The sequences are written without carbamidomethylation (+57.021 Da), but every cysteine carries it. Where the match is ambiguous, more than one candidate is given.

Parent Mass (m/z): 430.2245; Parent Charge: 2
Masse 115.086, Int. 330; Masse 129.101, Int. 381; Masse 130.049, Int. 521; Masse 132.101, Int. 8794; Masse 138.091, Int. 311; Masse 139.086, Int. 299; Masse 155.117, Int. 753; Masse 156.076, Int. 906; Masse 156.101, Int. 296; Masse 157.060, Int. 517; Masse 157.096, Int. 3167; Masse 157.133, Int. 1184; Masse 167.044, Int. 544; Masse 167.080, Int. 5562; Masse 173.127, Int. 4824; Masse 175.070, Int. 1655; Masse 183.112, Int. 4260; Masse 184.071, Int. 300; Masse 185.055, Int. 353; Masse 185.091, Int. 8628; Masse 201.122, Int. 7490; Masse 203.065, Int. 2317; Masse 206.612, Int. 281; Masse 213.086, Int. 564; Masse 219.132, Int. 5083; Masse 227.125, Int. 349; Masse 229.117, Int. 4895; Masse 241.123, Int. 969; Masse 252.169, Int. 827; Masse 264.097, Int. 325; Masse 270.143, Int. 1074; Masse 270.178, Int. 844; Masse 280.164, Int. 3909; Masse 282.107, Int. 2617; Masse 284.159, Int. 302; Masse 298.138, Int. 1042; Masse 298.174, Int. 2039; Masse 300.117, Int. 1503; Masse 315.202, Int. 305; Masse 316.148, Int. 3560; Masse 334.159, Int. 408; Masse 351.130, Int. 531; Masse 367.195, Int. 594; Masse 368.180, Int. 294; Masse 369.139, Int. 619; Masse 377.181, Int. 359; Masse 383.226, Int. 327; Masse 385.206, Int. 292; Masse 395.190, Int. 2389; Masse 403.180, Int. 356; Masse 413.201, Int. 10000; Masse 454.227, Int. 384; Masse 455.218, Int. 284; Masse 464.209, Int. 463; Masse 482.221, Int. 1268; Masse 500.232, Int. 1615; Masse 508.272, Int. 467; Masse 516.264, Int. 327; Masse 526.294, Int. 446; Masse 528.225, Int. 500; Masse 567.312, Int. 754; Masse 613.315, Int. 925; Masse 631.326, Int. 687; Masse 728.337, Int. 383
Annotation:
- 413.201: b4+
- 132.101: y1+
- 185.091: internal-PS
- 201.122: a2+
- 167.080: internal-PS-H2O
- 219.132: y2+
- 229.117: b2+
- 316.148: y3-H2O+
- 157.096: internal-PS-CO
- 282.107: internal-DPS-H2O
- 395.190: b4-H2O+
- 203.065: internal-DS
- 298.174: a3+
- 175.070: internal-DS-CO
- 500.232: internal-PSIDS
- 300.117: internal-DPS
- 613.315: y6-H2O+
- 631.326: y6+
- 213.086: internal-DP
- 508.272: b5-H2O+
- 334.159: y3+
- 728.337: b7+
- 403.180: internal-SIDS
- 185.055: internal-DS-H2O
- 516.264: y5-H2O+
- 385.206: a4+
Interpretation: LDPSIDSL
Confidence: 98%
Other candidates: none close
PTMs: none
Protein's organism: Bacillus subtilis
Specificity: one end was not made by the enzyme

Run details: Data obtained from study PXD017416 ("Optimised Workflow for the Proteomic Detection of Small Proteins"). Material from Bacillus subtilis subsp. subtilis str. 168 was analysed. Sample conditions: strain: 168 trp+; material: cells (intracellular proteins); extract: Lys-C digest; method: Q Exactive, HCD. The fragmentation method was HCD.